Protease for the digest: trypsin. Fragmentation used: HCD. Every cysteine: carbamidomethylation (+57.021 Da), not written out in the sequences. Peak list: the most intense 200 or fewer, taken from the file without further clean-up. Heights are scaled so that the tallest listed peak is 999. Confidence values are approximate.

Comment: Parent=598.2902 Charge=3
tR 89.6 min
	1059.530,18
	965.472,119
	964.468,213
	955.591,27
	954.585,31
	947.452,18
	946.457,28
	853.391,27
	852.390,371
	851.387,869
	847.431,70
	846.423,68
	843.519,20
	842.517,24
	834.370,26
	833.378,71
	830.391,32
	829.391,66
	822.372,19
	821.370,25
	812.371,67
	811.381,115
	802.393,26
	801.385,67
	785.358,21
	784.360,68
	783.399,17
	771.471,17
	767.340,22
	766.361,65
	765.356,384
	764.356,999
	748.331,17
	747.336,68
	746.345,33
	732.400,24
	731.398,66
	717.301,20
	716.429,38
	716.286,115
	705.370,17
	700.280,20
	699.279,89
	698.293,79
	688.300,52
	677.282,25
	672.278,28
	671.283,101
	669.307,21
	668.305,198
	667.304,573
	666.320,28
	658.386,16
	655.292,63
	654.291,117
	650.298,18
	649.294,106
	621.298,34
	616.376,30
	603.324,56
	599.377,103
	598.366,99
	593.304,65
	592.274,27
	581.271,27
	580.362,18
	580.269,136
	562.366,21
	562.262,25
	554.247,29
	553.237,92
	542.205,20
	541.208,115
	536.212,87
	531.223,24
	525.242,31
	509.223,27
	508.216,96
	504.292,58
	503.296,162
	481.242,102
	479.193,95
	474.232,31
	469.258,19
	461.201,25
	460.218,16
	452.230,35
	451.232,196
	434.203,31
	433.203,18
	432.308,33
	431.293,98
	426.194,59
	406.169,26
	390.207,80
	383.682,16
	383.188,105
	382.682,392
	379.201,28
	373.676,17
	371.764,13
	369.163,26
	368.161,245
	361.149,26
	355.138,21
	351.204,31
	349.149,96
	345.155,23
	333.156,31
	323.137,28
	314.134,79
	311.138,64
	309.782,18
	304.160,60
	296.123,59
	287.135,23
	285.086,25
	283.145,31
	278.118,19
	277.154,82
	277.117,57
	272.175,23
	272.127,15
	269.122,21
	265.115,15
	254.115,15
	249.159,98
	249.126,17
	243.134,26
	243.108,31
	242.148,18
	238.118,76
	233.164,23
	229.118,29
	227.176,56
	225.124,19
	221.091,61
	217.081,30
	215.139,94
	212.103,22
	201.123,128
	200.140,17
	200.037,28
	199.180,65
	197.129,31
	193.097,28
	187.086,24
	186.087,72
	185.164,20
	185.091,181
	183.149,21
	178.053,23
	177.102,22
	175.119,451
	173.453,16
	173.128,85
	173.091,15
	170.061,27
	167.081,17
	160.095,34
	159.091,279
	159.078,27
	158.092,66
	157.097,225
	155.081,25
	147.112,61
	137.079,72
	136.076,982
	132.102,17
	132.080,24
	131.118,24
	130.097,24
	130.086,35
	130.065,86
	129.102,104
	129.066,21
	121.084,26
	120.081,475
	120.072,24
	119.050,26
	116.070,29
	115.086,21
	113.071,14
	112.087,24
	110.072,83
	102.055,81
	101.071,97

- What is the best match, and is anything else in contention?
  * YGQGFYLISPSEFER - near certain, 99%

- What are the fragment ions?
  101.071 = immonium Q, 102.055 = immonium E, 112.087 = immonium R-NH3, 120.081 = immonium F, 121.084 = immonium F M+1, 136.076 = immonium Y, 137.079 = immonium Y M+1, 157.097 = internal-SP-CO, 158.092 = y1-NH3, 167.081 = internal-SP-H2O, 173.128 = internal-IS-CO, 175.119 = y1, 185.091 = internal-SP, 186.087 = internal-GQ, 193.097 = a2, 199.180 = internal-LI-CO, 201.123 = internal-IS, 217.081 = internal-SE, 221.091 = b2, 227.176 = internal-LI, 243.108 = internal-GQG, 249.159 = internal-YL-CO, 277.117 = internal-EF, 277.154 = internal-YL, 278.118 = internal-EF M+1, 283.145 = internal-FY-CO, 287.135 = y2-NH3, 296.123 = internal-PSE-H2O, 304.160 = y2, 311.138 = internal-FY, 314.134 = internal-PSE, 333.156 = internal-QGF, 349.149 = b3, 368.161 = internal-GFY, 369.163 = internal-GFY M+1, 373.676 = y6-H2O^2, 382.682 = y6^2, 383.188 = y6^2 M+1, 406.169 = b4, 426.194 = y7^2, 434.203 = y3-NH3, 451.232 = y3, 461.201 = internal-PSEF, 474.232 = y8-NH3^2, 481.242 = internal-GFYL, 525.242 = a5, 536.212 = b5-NH3, 553.237 = b5, 562.262 = y4-H2O, 580.269 = y4, 581.271 = y4 M+1, 592.274 = parent-H2O^3, 649.294 = y5-H2O, 650.298 = y5-H2O M+1, 667.304 = y5, 668.305 = y5 M+1, 669.307 = y5 M+2, 698.293 = b6-H2O, 699.279 = b6-NH3, 700.280 = b6-NH3 M+1, 746.345 = y6-H2O, 747.336 = y6-NH3, 764.356 = y6, 765.356 = y6 M+1, 766.361 = y6 M+2, 801.385 = a7, 802.393 = a7 M+1, 811.381 = b7-H2O, 812.371 = b7-NH3, 829.391 = b7, 830.391 = b7 M+1, 833.378 = y7-H2O, 834.370 = y7-NH3, 851.387 = y7, 852.390 = y7 M+1, 853.391 = y7 M+2, 946.457 = y8-H2O, 947.452 = y8-H2O M+1, 964.468 = y8, 965.472 = y8 M+1, 1059.530 = y9-H2O

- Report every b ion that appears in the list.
  b2, b3, b4, b5 and b7.

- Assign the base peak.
  The peak at m/z 764.356 is assigned to y6, which represents the last 6 residues (PSEFER), charge 1+.